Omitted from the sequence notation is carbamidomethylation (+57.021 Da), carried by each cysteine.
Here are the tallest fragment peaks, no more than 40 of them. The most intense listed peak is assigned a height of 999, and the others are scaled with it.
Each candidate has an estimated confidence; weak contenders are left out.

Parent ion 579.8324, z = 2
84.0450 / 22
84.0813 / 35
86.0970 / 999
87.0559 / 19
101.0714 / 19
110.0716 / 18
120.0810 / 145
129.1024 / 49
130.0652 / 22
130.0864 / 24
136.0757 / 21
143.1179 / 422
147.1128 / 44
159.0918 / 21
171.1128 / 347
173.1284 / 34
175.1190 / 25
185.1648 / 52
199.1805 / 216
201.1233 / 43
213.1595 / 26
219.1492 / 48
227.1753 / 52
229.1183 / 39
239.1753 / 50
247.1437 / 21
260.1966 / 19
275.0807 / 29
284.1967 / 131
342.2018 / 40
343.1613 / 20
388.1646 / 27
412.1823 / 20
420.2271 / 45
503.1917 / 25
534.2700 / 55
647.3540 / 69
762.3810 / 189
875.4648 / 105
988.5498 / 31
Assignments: 84.0813 imm(K-NH3); 86.0970 imm(L/I); 87.0559 imm(N); 129.1024 y1-H2O; 130.0864 y1-NH3; 143.1179 a2; 147.1128 y1; 171.1128 b2; 185.1648 internal-VI-CO; 199.1805 internal-II-CO; 201.1233 internal-ID-CO; 213.1595 internal-VI; 227.1753 internal-II; 229.1183 internal-ID; 260.1966 y2; 275.0807 internal-NC; 284.1967 b3; 342.2018 internal-IID; 343.1613 internal-DIN; 388.1646 internal-INC; 420.2271 y3; 503.1917 internal-DINC; 534.2700 y4; 647.3540 y5; 762.3810 y6; 875.4648 y7; 988.5498 y8
Assignment: AVIIDINCLK
Est. probability: 99%
Error: +2.1 ppm | Matched intensity: 87% | Bond coverage: 8 of 9 | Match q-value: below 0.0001 | Species: Aliivibrio salmonicida | Measured neutral mass: 1157.650 Da | Residues the ladder does not order: A1-V2

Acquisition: Source organism: Aliivibrio salmonicida LFI1238. Recorded for this sample: strain: LFI1238; medium: minimal medium with 1% beta-chitin as sole carbon source; time: mid-exponential phase. Protease: trypsin. Mass spectrometer Q Exactive, fragmentation HCD.